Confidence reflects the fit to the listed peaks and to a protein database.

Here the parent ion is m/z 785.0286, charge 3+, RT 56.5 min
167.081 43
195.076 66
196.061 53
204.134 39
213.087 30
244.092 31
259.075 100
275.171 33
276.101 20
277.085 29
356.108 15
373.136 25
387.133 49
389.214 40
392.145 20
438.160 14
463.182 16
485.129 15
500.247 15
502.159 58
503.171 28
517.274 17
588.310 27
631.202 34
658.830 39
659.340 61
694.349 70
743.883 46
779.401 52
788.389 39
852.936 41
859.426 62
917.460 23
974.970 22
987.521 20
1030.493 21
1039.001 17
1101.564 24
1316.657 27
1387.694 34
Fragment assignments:
m/z 204.13: y2 +GK
m/z 275.17: y3 +A
m/z 389.21: y4 +N
m/z 517.27: y5 +Q
m/z 588.31: y6 +A
m/z 659.34: y7 +A
m/z 788.39: y8 +E
m/z 859.43: y9 +A
m/z 987.52: y10 +K
m/z 1101.56: y11 +N
m/z 1316.66: y13 +SQ
m/z 658.83: y13++
m/z 1387.69: y14 +A
m/z 694.35: y14++
m/z 743.88: y15++ +V
m/z 779.40: y16++ +A
m/z 852.94: y17++ +F
m/z 917.46: y18++ +E
m/z 974.97: y19++ +D
m/z 1039.00: y20++ +Q
m/z 277.09: b2 +EM(ox)
m/z 500.25: y5-NH3
m/z 1030.49: y20-NH3++
m/z 213.09: b2-CH4SO
m/z 259.08: b2-H2O
m/z 387.13: b3-H2O
m/z 502.16: b4-H2O
m/z 631.20: b5-H2O
m/z 244.09: internal-QD
m/z 276.10: internal-M(ox)Q
m/z 373.14: internal-QDE
m/z 392.15: internal-DEF
m/z 463.18: internal-DEFA
Best match: EM(ox)QDEFAVASQNKAEAAQNAGK
Match confidence: very high
Modified residues: oxidation on M2 | Molecular formula: C96H153N29O38S | Mass error: -0.5 ppm | Intensity explained: 83% | Protein match: Acetyl-CoA acetyltransferase (phbA, Q5LXA8) | Species: Ruegeria pomeroyi | Residues whose order the peaks leave open: E1-M2, S10-Q11, G21-K22

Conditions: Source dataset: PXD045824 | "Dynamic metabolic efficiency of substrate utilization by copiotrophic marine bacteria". The study's record names Alteromonas macleodii and Ruegeria pomeroyi DSS-3. Proteins were cut into peptides with trypsin. Data were collected on Orbitrap Fusion.